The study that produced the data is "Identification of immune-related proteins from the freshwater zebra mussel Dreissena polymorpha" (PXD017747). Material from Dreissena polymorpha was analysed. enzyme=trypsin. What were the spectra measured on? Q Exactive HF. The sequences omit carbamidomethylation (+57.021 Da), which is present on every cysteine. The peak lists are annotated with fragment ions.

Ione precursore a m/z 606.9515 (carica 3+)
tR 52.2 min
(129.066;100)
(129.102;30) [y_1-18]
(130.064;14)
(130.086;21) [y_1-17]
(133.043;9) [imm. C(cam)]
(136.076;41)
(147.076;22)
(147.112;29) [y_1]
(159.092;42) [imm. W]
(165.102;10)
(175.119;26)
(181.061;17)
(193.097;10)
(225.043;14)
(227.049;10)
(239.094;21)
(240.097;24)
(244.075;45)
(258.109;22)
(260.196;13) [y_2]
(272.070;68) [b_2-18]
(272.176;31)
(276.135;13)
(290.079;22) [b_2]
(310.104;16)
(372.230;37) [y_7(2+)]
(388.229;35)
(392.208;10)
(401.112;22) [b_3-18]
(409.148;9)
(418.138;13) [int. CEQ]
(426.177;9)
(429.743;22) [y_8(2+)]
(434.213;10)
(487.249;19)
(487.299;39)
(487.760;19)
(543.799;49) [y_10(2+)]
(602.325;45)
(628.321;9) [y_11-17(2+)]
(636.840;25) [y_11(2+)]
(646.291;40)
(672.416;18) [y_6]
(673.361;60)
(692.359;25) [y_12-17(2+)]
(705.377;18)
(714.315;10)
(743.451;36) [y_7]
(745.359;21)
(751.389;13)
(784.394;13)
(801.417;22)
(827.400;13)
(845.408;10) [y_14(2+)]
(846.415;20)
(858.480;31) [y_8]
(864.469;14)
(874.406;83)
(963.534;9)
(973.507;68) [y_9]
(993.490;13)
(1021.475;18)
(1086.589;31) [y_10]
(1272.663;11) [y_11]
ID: ECEQWLDDAGRAQLK
Conf.: confident
Elemental formula: C76H119N23O27S
Theoretical neutral mass: 1817.8366 Da
Bonds covered: 10 of 14
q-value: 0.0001
Protein match: Uncharacterized protein (DPMN_026950, A0A9D4RET4)
Neutral mass: 1817.833 Da
Order not shown by the fragments: E3-Q4, G10-Q13